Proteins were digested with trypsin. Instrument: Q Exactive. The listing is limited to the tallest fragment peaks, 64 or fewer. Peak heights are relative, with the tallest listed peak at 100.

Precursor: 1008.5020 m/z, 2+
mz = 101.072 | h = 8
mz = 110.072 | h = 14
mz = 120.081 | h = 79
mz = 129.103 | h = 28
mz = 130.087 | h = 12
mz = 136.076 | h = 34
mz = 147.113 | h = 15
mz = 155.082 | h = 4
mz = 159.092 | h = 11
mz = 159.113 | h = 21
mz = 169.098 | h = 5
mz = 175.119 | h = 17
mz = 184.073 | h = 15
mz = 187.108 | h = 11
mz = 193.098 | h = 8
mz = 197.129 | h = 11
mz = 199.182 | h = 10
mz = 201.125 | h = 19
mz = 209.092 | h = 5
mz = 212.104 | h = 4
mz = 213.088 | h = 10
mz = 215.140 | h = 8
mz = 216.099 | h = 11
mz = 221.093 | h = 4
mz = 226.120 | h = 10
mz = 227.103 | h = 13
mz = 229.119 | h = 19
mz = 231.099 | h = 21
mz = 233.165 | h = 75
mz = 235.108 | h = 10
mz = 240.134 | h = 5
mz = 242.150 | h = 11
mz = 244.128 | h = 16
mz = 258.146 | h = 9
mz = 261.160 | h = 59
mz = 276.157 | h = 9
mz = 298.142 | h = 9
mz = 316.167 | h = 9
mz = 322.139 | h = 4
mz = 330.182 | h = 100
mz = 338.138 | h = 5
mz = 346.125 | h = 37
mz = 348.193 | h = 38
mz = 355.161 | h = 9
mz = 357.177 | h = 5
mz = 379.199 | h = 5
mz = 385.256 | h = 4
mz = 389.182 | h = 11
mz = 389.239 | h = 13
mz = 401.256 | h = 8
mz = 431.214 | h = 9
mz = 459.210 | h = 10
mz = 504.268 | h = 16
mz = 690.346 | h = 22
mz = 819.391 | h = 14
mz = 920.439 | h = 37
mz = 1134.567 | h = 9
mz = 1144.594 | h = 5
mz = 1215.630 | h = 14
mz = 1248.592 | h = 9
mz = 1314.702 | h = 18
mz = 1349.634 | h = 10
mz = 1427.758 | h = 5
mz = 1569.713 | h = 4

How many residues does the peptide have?
17 residues long.

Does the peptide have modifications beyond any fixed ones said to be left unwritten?
No reportable modification.

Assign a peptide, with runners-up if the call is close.
LFSVGYTNTITEWDLEK (confidence 0.99)

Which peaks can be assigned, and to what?
330.182 → b3-H2O+
120.081 → imm(F)
233.165 → a2+
261.160 → b2+
348.193 → b3+
920.439 → y7+
136.076 → imm(Y)
129.103 → y1-H2O+
690.346 → y5+
231.099 → internal TE
159.113 → internal SV-CO
229.119 → internal DL
201.125 → internal DL-CO
244.128 → internal SVG
504.268 → y4+
147.113 → y1+
819.391 → y6+
389.239 → y3+
130.087 → y1-NH3+
187.108 → internal SV
216.099 → internal TN
197.129 → internal TI-H2O
159.092 → imm(W)
213.088 → internal TE-H2O
235.108 → internal FS
226.120 → internal SVG-H2O
258.146 → y2-H2O+
1134.567 → y9+
276.157 → y2+
215.140 → internal TI
193.098 → internal GY-CO
169.098 → internal SV-H2O
221.093 → internal GY
322.139 → internal GYT